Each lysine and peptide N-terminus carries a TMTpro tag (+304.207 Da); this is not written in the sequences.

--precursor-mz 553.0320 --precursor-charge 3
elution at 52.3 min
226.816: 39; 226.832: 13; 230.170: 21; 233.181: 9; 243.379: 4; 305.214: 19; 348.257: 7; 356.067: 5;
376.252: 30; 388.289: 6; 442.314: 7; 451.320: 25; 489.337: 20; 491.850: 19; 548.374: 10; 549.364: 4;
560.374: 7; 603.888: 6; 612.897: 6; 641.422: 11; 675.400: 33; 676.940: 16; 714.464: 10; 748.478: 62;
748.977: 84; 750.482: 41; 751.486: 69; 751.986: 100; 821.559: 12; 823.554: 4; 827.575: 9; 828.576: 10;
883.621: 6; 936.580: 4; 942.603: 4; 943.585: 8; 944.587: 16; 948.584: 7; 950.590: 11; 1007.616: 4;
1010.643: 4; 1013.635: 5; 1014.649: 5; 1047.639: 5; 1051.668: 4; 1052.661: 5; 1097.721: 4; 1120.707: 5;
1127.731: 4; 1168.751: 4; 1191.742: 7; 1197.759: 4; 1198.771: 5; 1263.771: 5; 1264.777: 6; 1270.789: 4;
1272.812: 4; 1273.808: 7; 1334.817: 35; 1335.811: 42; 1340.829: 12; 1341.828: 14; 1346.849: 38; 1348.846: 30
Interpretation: AIADVKK - 99%
Modified residues: only the fixed ones
Elemental formula: C57[13C]21H136N12[15N]6O19
Monoisotopic mass: 1656.0756 Da
Cleavages seen: 6 of 6
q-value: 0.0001
Species: Bdellovibrio bacteriovorus
Labelled peaks:
whole tag 305.21
a1 348.26
b1 376.25
y2++ 442.31
y1 451.32
b2 489.34
y3++ 491.85
y4++ 549.36
b3 560.37
b6++ 603.89
y6++ 641.42
b4 675.40
y2 883.62
y4 1097.72
y5 1168.75

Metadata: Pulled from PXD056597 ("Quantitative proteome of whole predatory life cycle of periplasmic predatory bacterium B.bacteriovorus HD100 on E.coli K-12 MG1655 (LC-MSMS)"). Derived from Bdellovibrio bacteriovorus HD100. Sample conditions: strain: HD100 and K-12 MG1655; material: cell pellet; genotype: wild type; medium: Ca/HEPES buffer. Enzyme: trypsin. Spectrometer: Orbitrap Fusion Lumos.